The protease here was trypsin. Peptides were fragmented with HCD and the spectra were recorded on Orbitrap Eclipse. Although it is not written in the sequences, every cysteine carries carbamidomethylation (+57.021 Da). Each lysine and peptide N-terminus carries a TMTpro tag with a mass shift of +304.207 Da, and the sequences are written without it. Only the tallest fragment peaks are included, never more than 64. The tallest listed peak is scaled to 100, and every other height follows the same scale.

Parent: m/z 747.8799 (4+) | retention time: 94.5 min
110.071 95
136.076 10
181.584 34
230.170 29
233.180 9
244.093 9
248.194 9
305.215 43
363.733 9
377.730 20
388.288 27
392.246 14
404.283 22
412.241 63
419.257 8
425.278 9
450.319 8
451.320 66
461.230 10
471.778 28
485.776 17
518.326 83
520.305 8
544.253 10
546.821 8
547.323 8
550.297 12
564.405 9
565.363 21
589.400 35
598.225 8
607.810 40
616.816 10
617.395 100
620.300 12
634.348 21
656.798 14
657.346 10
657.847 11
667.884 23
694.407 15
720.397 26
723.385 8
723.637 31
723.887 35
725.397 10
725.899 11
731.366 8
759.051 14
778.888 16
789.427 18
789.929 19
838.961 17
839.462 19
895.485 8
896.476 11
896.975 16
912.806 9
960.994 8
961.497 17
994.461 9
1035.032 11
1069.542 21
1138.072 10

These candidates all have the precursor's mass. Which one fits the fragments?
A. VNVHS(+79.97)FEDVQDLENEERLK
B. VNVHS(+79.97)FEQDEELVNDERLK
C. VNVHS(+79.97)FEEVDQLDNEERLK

Select A (VNVHS(+79.97)FEDVQDLENEERLK). Matched ions (b and y): 16 for A, 10 for B and 11 for C.

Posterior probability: 0.99
Peak labels:
| m/z | ion |
|---|---|
| 110.071 | immonium H |
| 244.093 | internal-QD |
| 305.215 | cleaved tag |
| 377.730 | b4^2 |
| 404.283 | b1 |
| 412.241 | b5-H3PO4^2 |
| 425.278 | y4^2 |
| 451.320 | y1 |
| 461.230 | b5^2 |
| 485.776 | b6-H3PO4^2 |
| 518.326 | b2 |
| 546.821 | y6^2 |
| 547.323 | y6^2+i |
| 550.297 | b7-H3PO4^2 |
| 564.405 | y2 |
| 589.400 | a3 |
| 607.810 | b8-H3PO4^2 |
| 617.395 | b3 |
| 656.798 | b8^2 |
| 657.346 | b9-H3PO4^2 |
| 657.847 | b9-H3PO4^2+i |
| 667.884 | y8^2 |
| 723.385 | precursor-H3PO4^4 |
| 725.397 | y9^2 |
| 725.899 | y9^2+i |
| 778.888 | b11-H3PO4^2 |
| 789.427 | y10^2 |
| 789.929 | y10^2+i |
| 838.961 | y11^2 |
| 839.462 | y11^2+i |
| 896.476 | y12^2 |
| 896.975 | y12^2+i |
| 960.994 | y13^2 |
| 961.497 | y13^2+i |